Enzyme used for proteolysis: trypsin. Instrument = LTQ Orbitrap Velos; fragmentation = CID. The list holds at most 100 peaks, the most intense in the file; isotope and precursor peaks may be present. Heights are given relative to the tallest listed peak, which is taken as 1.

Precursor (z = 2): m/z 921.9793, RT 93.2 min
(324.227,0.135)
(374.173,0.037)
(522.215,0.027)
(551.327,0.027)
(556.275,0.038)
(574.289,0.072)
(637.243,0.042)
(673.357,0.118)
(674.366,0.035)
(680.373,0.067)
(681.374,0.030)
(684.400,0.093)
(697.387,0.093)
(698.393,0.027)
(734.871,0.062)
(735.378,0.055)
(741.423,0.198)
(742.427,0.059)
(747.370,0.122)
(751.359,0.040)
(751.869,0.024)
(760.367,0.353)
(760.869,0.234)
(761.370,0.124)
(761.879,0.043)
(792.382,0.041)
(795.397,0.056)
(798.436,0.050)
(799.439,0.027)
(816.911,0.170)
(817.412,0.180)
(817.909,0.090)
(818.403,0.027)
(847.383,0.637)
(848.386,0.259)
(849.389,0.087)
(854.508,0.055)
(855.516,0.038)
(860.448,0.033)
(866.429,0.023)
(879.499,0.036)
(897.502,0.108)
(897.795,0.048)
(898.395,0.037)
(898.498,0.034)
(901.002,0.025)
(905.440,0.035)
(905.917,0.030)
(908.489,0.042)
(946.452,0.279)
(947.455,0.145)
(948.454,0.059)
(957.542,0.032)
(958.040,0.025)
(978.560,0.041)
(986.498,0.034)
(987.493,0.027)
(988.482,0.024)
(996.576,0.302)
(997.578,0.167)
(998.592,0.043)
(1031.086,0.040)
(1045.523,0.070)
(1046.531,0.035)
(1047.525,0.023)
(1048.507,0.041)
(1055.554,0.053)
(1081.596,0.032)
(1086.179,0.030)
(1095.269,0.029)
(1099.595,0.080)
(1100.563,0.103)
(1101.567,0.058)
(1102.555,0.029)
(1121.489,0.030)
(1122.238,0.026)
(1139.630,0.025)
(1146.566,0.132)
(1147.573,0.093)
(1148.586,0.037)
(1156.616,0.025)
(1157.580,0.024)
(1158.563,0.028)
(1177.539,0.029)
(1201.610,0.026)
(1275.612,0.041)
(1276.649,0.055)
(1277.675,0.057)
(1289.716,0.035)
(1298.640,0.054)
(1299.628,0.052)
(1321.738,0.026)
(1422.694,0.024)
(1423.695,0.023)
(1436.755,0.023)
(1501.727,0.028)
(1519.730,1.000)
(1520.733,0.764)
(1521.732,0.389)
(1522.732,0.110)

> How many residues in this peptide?
Number of residues: 16.

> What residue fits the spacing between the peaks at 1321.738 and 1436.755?
Between the peaks lies a gap of 115.017, matching aspartate (D), for which the residue mass is 115.027.

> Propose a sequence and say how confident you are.
PLIPFETVVPIDDEMK, secure, 99%

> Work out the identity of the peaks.
324.227 (b3) | 374.173 (PFE internal) | 522.215 (y4) | 574.289 (PFETV internal) | 637.243 (y5) | 673.357 (PFETVV internal) | 674.366 (PFETVV internal 13C) | 697.387 (b6) | 698.393 (b6 13C) | 751.359 (y13-H2O++) | 760.367 (y13++) | 760.869 (y13++ 13C) | 761.370 (y13++ 13C2) | 798.436 (b7) | 799.439 (b7 13C) | 816.911 (y14++) | 817.412 (y14++ 13C) | 817.909 (y14++ 13C2) | 847.383 (y7) | 848.386 (y7 13C) | 849.389 (y7 13C2) | 879.499 (b8-H2O) | 897.502 (b8) | 898.498 (b8 13C) | 946.452 (y8) | 947.455 (y8 13C) | 948.454 (y8 13C2) | 978.560 (b9-H2O) | 996.576 (b9) | 997.578 (b9 13C) | 1045.523 (y9) | 1046.531 (y9 13C) | 1146.566 (y10) | 1147.573 (y10 13C) | 1148.586 (y10 13C2) | 1275.612 (y11) | 1321.738 (b12) | 1422.694 (y12) | 1423.695 (y12 13C) | 1436.755 (b13) | 1501.727 (y13-H2O) | 1519.730 (y13) | 1520.733 (y13 13C) | 1521.732 (y13 13C2) | 1522.732 (y13 13C3)

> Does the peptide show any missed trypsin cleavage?
No missed sites.

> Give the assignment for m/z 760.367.
The annotation at m/z 760.367 is y13++, which stands for the last 13 residues (PFETVVPIDDEMK), charge 2+.

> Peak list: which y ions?
y4, y5, y7, y8, y9, y10, y11, y12, y13 and y14.

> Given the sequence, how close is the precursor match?
-2.4 ppm, based on a calculated m/z of 921.9815.